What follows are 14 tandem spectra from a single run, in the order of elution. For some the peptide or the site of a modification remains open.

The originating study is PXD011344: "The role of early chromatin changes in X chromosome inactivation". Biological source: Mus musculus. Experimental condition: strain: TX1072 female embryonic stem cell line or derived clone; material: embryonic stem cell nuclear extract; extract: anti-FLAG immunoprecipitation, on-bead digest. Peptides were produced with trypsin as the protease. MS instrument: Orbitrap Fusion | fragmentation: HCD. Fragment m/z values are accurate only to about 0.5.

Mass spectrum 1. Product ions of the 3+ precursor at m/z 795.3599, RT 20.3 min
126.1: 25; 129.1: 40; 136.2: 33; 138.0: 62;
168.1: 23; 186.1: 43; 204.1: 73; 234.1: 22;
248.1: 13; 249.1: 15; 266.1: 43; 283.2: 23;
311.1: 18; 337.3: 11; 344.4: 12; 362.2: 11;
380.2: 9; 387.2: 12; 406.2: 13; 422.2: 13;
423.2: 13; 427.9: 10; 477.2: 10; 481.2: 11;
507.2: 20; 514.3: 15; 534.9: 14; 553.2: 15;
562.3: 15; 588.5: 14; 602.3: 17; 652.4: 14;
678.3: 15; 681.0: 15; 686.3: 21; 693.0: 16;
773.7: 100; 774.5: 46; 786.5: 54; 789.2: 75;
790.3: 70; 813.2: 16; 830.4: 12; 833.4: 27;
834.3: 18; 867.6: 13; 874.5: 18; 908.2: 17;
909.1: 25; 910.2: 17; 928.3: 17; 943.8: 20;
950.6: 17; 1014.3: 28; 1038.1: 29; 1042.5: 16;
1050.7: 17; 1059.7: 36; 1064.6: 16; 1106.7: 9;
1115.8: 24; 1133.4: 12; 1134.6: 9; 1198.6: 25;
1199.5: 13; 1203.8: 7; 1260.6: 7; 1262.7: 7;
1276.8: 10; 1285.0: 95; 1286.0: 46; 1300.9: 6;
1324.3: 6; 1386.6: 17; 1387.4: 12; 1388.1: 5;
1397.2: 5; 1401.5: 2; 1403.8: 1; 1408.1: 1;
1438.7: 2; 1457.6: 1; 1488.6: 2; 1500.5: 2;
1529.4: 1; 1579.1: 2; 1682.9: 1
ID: no confident match

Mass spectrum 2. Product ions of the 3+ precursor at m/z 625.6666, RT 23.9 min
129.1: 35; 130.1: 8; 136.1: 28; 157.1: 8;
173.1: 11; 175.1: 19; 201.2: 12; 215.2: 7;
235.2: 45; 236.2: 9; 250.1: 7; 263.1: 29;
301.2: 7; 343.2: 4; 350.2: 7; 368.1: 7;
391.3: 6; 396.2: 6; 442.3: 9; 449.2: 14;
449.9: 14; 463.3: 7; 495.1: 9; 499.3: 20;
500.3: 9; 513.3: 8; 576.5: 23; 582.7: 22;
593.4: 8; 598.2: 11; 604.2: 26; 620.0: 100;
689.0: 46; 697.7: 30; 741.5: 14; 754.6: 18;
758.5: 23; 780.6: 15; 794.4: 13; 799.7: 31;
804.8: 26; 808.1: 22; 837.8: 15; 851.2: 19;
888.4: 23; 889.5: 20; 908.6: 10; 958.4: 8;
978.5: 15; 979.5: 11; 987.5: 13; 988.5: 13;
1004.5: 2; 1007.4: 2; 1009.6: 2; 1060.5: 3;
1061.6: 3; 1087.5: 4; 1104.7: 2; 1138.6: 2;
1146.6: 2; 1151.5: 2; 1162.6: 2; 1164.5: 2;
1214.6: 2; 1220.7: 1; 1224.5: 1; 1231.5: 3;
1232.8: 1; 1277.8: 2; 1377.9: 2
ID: RNLDIERPTYTNLNR, probability 70%
Peak annotations: 129.1 [a1], 136.1 [imm(Y)], 157.1 [y1-18], 175.1 [y1], 250.1 [b4^2+], 449.2 [b7^2+], 499.3 [b4], 500.3 [b4 iso1], 620.0 [parent-18^3+], 689.0 [y11^2+], 741.5 [b6], 780.6 [y6], 851.2 [b14^2+ or y14-18^2+], 978.5 [y8], 979.5 [y8 iso1]

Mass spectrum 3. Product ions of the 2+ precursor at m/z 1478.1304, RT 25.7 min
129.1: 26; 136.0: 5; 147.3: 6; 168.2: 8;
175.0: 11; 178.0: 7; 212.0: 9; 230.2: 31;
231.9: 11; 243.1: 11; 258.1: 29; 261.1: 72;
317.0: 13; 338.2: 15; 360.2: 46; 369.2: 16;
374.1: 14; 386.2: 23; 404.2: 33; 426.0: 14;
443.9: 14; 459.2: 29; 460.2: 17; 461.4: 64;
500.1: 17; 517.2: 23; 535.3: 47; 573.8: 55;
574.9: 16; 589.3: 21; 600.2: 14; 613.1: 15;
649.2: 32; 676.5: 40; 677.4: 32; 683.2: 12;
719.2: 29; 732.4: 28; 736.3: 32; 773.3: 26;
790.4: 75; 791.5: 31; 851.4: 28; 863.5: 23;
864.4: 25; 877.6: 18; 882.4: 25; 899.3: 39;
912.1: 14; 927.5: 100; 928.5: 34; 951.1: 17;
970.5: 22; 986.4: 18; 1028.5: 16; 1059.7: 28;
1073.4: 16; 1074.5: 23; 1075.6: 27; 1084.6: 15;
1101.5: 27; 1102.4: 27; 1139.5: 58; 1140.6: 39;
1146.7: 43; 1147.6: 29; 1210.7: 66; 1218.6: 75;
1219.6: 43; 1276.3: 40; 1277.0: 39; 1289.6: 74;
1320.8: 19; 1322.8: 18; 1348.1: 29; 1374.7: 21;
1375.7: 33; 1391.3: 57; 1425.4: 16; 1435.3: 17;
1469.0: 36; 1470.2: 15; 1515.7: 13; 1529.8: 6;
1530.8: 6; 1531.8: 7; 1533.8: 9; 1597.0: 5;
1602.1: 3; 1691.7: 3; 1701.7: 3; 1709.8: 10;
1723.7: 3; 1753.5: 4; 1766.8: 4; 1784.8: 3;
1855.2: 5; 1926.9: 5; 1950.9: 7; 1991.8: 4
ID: none found

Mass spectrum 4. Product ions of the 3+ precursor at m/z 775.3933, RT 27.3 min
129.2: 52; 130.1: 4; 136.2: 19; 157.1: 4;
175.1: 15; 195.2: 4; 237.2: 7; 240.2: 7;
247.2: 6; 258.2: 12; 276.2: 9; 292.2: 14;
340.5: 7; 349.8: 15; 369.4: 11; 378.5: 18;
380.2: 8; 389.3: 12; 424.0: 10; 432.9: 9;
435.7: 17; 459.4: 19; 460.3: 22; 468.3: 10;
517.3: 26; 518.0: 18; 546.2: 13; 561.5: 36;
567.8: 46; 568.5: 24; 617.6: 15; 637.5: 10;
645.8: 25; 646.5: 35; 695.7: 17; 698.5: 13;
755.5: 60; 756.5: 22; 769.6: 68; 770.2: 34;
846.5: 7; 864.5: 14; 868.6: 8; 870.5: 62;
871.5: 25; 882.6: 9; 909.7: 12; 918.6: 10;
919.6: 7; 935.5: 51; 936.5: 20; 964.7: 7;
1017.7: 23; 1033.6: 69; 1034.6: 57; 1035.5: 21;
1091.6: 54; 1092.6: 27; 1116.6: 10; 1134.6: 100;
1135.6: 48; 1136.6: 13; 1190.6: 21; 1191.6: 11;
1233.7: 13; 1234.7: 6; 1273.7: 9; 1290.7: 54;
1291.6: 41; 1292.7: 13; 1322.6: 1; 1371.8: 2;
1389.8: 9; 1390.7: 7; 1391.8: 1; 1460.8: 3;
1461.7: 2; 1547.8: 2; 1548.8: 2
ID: none found

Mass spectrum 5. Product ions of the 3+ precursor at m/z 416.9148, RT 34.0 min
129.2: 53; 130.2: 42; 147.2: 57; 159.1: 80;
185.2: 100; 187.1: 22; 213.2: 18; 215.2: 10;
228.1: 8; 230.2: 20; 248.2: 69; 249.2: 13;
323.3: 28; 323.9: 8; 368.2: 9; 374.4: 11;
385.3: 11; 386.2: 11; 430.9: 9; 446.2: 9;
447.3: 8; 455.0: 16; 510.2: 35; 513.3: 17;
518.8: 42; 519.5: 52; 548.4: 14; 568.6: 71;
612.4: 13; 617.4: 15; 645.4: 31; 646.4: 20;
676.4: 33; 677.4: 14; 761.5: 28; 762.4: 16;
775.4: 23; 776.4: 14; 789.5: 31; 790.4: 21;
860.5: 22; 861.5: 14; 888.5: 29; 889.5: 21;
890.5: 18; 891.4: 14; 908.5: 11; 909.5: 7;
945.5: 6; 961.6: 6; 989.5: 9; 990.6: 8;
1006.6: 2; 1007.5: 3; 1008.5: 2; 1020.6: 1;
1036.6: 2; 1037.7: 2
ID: unidentified

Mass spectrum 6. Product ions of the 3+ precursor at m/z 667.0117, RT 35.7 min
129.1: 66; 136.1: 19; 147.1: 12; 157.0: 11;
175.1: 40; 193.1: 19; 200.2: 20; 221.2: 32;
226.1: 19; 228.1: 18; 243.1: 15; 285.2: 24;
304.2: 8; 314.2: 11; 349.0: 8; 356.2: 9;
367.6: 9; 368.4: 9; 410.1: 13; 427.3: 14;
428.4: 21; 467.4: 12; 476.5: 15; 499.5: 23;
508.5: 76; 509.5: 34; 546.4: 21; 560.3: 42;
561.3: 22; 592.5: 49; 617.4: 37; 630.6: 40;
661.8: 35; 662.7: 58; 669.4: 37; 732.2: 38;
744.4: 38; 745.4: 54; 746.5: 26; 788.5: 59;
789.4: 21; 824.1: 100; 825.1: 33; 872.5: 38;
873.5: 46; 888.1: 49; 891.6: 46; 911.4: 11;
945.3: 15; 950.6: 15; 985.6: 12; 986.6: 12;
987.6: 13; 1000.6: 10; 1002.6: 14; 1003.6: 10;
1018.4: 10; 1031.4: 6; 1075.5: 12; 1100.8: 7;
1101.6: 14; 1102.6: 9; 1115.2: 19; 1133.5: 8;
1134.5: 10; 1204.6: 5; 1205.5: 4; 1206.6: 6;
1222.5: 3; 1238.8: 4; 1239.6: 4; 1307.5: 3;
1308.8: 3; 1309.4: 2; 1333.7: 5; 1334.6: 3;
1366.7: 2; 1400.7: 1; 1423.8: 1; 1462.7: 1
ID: unknown

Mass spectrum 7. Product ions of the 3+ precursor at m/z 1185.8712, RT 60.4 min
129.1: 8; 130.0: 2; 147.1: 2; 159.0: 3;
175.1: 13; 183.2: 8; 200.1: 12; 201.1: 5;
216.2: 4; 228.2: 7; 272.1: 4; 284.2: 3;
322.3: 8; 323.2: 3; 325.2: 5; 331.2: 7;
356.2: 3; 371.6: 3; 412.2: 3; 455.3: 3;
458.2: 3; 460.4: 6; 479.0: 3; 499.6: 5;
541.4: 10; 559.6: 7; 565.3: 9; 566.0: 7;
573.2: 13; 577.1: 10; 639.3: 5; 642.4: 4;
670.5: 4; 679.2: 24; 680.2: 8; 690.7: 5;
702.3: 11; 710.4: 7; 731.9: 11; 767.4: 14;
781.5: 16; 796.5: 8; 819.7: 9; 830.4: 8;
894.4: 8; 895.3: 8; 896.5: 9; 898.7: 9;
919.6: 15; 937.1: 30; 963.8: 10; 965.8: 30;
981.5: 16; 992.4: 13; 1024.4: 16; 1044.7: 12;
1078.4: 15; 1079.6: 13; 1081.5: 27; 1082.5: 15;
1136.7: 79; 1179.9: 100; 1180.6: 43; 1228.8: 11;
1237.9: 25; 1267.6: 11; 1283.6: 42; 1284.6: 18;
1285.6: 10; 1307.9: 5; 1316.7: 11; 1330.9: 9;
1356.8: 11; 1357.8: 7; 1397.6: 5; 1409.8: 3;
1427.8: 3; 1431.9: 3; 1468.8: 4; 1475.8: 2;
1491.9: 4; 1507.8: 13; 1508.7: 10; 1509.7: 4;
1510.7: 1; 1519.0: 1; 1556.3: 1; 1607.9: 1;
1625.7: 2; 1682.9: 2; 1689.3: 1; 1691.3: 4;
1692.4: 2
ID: unidentified

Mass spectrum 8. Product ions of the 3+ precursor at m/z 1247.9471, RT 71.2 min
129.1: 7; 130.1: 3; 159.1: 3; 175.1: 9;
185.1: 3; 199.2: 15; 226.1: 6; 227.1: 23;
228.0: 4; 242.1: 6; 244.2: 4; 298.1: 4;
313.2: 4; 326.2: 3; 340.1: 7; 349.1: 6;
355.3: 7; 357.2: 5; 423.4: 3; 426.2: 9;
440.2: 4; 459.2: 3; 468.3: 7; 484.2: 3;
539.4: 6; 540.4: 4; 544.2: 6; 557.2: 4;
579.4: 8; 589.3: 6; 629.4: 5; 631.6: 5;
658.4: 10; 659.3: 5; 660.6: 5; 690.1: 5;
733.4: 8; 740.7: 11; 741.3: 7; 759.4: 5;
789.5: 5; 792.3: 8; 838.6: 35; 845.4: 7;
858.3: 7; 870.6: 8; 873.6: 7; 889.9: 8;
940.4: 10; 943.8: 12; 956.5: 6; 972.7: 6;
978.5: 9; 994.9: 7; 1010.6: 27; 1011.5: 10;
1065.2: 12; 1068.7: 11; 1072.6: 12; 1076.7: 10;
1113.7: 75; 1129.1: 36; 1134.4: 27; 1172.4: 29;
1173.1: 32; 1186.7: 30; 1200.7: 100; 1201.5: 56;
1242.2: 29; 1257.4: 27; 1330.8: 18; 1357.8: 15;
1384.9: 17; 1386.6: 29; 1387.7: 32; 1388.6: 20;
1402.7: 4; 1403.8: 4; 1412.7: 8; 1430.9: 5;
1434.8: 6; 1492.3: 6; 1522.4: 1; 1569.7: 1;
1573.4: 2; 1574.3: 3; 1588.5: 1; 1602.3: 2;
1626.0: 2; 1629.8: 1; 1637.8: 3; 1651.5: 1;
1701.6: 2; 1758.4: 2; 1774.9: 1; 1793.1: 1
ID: unidentified

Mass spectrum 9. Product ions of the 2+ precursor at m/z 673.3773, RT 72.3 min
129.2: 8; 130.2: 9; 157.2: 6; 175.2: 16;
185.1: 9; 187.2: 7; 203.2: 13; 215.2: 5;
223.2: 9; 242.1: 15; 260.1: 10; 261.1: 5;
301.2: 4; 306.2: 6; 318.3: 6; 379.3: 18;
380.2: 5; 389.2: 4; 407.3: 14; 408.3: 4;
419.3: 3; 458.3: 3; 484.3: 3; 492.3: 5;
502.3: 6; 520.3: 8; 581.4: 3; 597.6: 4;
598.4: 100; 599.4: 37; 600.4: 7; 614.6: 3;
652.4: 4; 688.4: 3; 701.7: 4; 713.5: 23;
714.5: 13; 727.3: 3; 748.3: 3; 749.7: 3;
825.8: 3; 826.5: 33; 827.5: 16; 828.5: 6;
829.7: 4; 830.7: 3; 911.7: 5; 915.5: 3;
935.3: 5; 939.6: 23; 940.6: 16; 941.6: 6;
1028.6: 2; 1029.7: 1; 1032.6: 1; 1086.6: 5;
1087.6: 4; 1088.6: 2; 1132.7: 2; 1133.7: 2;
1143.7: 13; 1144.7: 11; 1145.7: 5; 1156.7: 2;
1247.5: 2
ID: TSPSPERALFLK, probability 40%
Peak annotations: 129.2 [y1-18], 130.2 [y1-17], 242.1 [y2-18], 260.1 [y2], 389.2 [y3-18], 407.3 [y3], 408.3 [y3 iso1], 502.3 [y4-18], 520.3 [y4], 581.4 [b6-18], 826.5 [b8], 827.5 [b8 iso1], 939.6 [b9], 940.6 [b9 iso1], 1086.6 [b10], 1087.6 [b10 iso1]

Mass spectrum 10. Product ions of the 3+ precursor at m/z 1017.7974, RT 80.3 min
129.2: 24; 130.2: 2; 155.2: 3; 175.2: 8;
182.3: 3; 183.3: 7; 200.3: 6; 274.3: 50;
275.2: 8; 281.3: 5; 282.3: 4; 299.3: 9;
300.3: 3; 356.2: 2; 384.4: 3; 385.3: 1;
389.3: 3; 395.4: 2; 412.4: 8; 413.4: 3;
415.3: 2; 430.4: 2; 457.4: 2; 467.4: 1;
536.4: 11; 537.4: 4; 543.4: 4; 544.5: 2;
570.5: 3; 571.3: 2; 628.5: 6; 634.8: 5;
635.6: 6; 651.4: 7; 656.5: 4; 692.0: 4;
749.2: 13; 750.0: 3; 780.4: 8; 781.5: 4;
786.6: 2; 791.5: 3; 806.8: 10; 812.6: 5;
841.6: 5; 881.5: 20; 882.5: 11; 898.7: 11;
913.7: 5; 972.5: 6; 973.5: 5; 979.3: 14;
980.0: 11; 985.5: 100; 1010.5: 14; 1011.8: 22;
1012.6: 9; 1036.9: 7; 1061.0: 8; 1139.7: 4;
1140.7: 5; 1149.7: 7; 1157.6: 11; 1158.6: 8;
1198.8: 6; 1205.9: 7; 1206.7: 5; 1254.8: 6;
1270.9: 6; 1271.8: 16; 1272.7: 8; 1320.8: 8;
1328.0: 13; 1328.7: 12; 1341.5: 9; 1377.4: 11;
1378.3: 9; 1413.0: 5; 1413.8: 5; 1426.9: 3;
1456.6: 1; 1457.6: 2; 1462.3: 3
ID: unassigned

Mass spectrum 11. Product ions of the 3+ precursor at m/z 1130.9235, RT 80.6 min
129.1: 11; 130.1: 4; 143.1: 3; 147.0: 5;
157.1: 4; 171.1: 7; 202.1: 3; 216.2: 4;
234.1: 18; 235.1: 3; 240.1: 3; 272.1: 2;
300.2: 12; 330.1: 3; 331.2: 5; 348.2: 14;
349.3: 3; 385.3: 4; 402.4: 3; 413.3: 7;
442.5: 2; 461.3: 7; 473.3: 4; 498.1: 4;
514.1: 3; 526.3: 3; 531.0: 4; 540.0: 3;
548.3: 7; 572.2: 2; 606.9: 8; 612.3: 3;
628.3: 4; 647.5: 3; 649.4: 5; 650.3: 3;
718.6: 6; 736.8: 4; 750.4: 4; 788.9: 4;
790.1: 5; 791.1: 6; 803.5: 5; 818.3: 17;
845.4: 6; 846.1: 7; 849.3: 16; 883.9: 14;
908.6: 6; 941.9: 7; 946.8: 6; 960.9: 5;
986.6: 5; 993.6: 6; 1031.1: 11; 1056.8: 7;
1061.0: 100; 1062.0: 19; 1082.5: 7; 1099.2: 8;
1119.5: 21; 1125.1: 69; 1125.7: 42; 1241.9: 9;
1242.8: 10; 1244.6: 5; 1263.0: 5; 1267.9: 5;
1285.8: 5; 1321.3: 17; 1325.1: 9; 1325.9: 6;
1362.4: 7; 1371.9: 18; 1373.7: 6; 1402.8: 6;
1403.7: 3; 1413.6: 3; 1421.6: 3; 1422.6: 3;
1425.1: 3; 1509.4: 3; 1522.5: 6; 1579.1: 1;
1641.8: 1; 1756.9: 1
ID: unassigned

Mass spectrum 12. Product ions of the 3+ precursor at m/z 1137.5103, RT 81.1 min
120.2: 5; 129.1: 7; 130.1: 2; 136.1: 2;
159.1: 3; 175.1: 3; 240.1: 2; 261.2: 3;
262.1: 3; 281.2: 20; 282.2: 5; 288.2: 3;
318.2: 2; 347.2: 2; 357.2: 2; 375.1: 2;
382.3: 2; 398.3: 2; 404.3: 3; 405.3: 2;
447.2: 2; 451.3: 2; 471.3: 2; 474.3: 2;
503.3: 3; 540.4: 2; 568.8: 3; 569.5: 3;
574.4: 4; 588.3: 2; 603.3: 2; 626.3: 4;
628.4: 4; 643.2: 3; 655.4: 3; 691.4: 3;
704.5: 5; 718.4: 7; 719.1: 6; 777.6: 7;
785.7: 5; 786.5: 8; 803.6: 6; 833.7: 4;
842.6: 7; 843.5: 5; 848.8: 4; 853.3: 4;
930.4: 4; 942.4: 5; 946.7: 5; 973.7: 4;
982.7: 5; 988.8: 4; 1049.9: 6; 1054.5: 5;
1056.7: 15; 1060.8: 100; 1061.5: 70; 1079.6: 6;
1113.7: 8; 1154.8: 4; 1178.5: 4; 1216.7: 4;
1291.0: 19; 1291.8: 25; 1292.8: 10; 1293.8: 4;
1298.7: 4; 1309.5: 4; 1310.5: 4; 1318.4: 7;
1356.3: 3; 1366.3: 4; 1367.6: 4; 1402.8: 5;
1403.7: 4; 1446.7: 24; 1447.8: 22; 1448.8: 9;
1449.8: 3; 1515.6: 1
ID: no reliable match

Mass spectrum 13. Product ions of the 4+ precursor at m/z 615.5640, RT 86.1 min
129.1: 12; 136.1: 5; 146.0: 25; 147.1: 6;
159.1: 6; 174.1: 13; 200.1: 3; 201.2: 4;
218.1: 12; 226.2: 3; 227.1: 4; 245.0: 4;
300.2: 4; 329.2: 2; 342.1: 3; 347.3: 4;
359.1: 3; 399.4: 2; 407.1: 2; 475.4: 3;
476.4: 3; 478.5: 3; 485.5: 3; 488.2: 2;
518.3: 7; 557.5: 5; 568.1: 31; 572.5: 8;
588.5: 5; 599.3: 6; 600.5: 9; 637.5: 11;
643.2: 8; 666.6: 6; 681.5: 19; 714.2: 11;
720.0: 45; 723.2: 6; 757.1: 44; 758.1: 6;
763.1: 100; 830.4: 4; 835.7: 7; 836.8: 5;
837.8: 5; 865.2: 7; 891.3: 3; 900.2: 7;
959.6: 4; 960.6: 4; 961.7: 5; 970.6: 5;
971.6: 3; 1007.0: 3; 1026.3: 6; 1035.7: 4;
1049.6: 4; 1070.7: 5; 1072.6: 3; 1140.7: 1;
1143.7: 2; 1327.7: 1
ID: no peptide assigned

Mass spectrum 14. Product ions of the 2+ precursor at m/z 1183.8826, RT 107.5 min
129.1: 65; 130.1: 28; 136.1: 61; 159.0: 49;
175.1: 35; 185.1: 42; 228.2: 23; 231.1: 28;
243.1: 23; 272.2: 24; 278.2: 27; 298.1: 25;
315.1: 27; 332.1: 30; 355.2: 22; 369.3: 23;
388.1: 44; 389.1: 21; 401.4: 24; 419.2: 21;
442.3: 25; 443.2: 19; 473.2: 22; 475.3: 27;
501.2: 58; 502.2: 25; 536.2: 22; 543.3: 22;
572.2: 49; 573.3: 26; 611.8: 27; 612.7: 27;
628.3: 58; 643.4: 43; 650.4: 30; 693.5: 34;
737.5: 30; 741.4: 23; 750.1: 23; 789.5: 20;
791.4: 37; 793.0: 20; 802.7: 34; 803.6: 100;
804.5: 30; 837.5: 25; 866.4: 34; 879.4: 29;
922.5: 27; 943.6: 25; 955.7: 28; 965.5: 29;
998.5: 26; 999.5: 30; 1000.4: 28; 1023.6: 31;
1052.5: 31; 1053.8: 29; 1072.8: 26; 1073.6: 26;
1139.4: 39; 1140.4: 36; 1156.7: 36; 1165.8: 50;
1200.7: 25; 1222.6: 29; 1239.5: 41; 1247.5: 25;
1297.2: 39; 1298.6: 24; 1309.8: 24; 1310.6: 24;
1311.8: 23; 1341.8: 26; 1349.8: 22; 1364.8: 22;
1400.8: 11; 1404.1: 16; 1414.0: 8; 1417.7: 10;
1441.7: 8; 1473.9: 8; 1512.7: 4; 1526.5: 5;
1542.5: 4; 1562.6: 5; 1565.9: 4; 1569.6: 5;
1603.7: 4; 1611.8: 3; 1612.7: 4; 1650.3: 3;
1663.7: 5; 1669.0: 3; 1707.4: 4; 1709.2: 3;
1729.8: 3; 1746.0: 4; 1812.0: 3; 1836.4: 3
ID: unassigned